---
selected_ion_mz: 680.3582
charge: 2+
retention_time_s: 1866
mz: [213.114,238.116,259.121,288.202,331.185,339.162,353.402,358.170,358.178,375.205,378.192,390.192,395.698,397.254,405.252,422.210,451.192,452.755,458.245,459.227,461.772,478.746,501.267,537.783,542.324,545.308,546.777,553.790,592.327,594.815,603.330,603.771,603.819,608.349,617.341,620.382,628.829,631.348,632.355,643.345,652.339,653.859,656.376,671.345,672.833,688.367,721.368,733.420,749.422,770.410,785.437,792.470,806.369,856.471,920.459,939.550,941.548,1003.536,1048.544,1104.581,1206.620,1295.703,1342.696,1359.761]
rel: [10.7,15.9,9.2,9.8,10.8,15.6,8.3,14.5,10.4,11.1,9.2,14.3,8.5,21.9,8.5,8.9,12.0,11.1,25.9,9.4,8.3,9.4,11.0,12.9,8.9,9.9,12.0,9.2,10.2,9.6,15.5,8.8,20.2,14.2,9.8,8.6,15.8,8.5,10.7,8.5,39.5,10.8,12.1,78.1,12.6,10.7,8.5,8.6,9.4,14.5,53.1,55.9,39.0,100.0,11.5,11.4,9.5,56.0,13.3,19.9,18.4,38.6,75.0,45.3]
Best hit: GPTTFALM[+15.9949]QLHK
ID confidence: 0.99
Modifications: oxidation on M8 | Molecular formula: C61H98N16O17S | Calculated monoisotopic mass: 1358.7017 Da | Precursor mass error: +0.1 ppm | Intensity explained: 40% | Backbone bonds with an ion: 7 of 11 | Protein: YceI/cytochrome b561 periplasmic protein (CCNA_03502, A0A0H3CF39) | Neutral mass: 1358.702 Da
Marked peaks: 397.25 -> y(3), 785.44 -> y(6), 856.47 -> y(7), 1003.54 -> y(8), 1104.58 -> y(9), 603.33 -> y(10)²⁺, 688.37 -> b(7), 608.35 -> y(5)-CH4SO, 792.47 -> y(7)-CH4SO, 594.82 -> y(10)-NH3²⁺, 643.35 -> y(11)-NH3²⁺, 238.12 -> b(3)-H2O, 339.16 -> b(4)-H2O, 671.35 -> p-H2O²⁺, 631.35 -> internal PTTFAL

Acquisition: Origin (species): Caulobacter vibrioides NA1000. Sample details: strain: NA1000; material: whole cells. The peptides come from proteins digested with trypsin. These spectra were measured on timsTOF Pro.